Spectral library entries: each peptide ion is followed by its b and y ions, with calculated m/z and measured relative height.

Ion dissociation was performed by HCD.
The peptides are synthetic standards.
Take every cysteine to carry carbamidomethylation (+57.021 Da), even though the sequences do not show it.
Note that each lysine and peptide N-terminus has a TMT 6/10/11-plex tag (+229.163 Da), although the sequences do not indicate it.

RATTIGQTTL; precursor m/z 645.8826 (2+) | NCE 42
> 479.288;999 [b7++]
> 829.509;470 [b6]
> 233.150;430 [y2]
> 415.258;320 [b6++]
> 957.568;300 [b7]
> 132.102;200 [y1]
> 529.811;200 [b8++]
> 659.404;200 [b4]
> 386.271;160 [b1]
> 386.748;150 [b5++]
> 772.488;150 [b5]
> 580.335;90 [b9++]
> 1058.616;40 [b8]
> 334.197;20 [y3]

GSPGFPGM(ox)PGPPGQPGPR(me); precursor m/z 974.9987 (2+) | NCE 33
> 675.366;999 [b5]
> 973.521;789 [y10]
> 374.224;659 [b2]
> 976.476;290 [b8]
> 1274.631;290 [y13]
> 440.262;280 [y4]
> 788.390;210 [y16++]
> 528.298;190 [b4]
> 819.447;180 [y8]
> 829.441;140 [b7]
> 287.192;130 [b1]
> 637.819;90 [y13++]
> 1575.774;90 [y16]
> 1130.550;70 [b10]
> 1509.736;70 [b14]
> 722.394;60 [y7]
> 487.264;50 [y10++]
> 772.419;50 [b6]
> 876.469;50 [y9]
> 189.135;30 [y1]
> 286.187;30 [y2]
> 568.320;30 [y5]
> 711.353;30 [y14++]
> 831.906;30 [y17++]
> 1120.557;20 [y11]
> 1177.578;20 [y12]
> 1421.699;20 [y14]
> 1478.721;20 [y15]
> 560.782;10 [y11++]
> 625.342;10 [y6]

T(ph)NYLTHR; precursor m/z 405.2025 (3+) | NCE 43
> 175.119;999 [y1]
> 413.226;759 [y3]
> 312.178;260 [y2]
> 526.310;170 [y4]
> 525.227;140 [b2]
> 411.184;130 [b1]
> 156.593;80 [y2++]
> 207.116;30 [y3++]
> 688.290;20 [b3]

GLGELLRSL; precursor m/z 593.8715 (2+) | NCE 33
> 484.808;999 [b7++]
> 586.340;470 [b4]
> 699.424;380 [b5]
> 528.324;280 [b8++]
> 219.134;270 [y2]
> 601.403;260 [y5]
> 287.192;160 [b1]
> 812.508;160 [b6]
> 400.276;150 [b2]
> 787.467;100 [y7]
> 375.235;70 [y3]
> 132.102;60 [y1]
> 457.297;50 [b3]
> 488.319;50 [y4]
> 900.551;50 [y8]
> 730.446;20 [y6]

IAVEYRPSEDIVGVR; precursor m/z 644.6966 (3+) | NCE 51
> 414.291;999 [b2]
> 175.119;889 [y1]
> 343.254;629 [b1]
> 513.360;440 [b3]
> 543.361;410 [y5]
> 642.402;360 [b4]
> 695.364;210 [b10++]
> 971.516;150 [y9]
> 331.209;130 [y3]
> 430.277;120 [y4]
> 658.388;90 [y6]
> 874.463;90 [y8]
> 274.187;60 [y2]
> 787.431;50 [y7]
> 805.466;50 [b5]
> 637.851;40 [b9++]
> 481.287;30 [b6++]
> 573.329;20 [b8++]
> 486.261;10 [y9++]
> 1389.721;10 [b10]

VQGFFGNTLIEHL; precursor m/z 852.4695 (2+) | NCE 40
> 269.161;999 [y2]
> 661.387;779 [b4]
> 979.520;569 [b7]
> 1080.568;559 [b8]
> 808.456;440 [b5]
> 329.239;410 [b1]
> 865.477;410 [b6]
> 457.297;350 [b2]
> 514.319;320 [b3]
> 1193.652;240 [b9]
> 398.203;180 [y3]
> 1306.736;110 [b10]
> 1435.778;80 [b11]
> 511.287;60 [y4]

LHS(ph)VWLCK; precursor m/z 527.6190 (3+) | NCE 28
> 536.306;999 [y2]
> 649.390;529 [y3]
> 418.239;250 [y4++]
> 376.276;210 [y1]
> 466.733;210 [b5++]
> 325.199;170 [y3++]
> 835.470;160 [y4]
> 523.275;100 [b6++]
> 268.657;80 [y2++]
> 373.694;60 [b4++]
> 324.159;50 [b3++]
> 480.313;50 [b2]
> 932.459;40 [b5]
> 343.254;30 [b1]
> 240.660;20 [b2++]
> 746.380;20 [b4]

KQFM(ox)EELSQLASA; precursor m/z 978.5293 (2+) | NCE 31
> 798.429;999 [b9++]
> 854.971;719 [b10++]
> 890.489;549 [b11++]
> 734.400;280 [b8++]
> 690.883;240 [b7++]
> 634.341;200 [b6++]
> 934.005;150 [b12++]
> 1380.760;60 [b7]
> 177.087;40 [y2]
> 587.428;40 [b1]
> 1267.676;40 [b6]
> 715.487;30 [b2]
> 1467.792;30 [b8]
> 248.124;20 [y3]
> 361.208;20 [y4]
> 489.267;20 [y5]
> 576.299;20 [y6]
> 862.555;20 [b3]
> 1138.633;20 [b5]
> 1009.591;10 [b4]
> 1595.850;10 [b9]